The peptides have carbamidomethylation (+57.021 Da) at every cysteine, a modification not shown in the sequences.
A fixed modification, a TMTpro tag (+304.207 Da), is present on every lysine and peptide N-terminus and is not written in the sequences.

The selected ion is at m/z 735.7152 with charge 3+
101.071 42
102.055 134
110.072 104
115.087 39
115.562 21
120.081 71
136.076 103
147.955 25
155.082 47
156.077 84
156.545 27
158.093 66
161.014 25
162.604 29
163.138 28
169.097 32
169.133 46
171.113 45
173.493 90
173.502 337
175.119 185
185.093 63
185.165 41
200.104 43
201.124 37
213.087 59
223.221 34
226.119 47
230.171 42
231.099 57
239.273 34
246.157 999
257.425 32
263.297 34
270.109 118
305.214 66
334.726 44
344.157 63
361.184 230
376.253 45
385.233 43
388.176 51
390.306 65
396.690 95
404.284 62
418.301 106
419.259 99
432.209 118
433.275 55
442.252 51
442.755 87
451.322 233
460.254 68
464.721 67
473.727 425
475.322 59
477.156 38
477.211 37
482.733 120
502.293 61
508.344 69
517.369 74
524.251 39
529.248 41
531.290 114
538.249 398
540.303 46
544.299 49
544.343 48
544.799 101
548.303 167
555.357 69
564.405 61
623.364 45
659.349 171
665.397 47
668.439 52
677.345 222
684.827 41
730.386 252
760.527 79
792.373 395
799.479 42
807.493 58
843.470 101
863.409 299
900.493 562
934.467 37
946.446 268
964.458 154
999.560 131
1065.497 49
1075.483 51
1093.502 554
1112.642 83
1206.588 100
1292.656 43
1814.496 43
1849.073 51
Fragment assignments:
y1+ +R	175.119
y2+ +A	246.157
y3+ +N[Deamidated]	361.184
y4+ +V	460.254
y5+ +A	531.290
y6+ +Q	659.349
y7+ +A	730.386
y8+ +L	843.470
y9+ +G	900.493
y10+ +V	999.560
y11+ +L	1112.642
b1+ +N	419.259
b2+ +E	548.303
b3+ +E	677.345
b4+ +D	792.373
b5+ +A	863.409
b6+ +T	964.458
b7+ +E	1093.502
b8+ +L	1206.588
y1-NH3+	158.093
y3-NH3+	344.157
b6-H2O+	946.446
b7-H2O+	1075.483
int(GL)	171.113
int(AQ)	200.104
int(TE-H2O)	213.087
int(TE)	231.099
immonium Q	101.071
immonium E	102.055
cleaved tag	305.214
Top hit: NEEDATELVGLAQAVN[Deamidated]AR (99%)
PTMs: deamidation on N16; Elemental formula: C86[13C]7H154N24[15N]2O35; Theoretical neutral mass: 2204.1245 Da; Precursor mass error: -0.4 ppm; Intensity explained: 53%; Cleavages seen: 17 of 17; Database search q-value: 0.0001

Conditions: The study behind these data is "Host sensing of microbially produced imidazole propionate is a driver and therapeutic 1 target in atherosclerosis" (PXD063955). The sample was prepared from Mus musculus. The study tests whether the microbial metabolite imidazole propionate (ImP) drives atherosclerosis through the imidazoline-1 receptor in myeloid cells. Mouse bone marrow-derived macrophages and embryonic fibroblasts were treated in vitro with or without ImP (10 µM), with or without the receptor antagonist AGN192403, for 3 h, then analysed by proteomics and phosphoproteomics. Peptides were generated by digestion with trypsin. Precursors were fragmented using HCD; instrument: Orbitrap Fusion.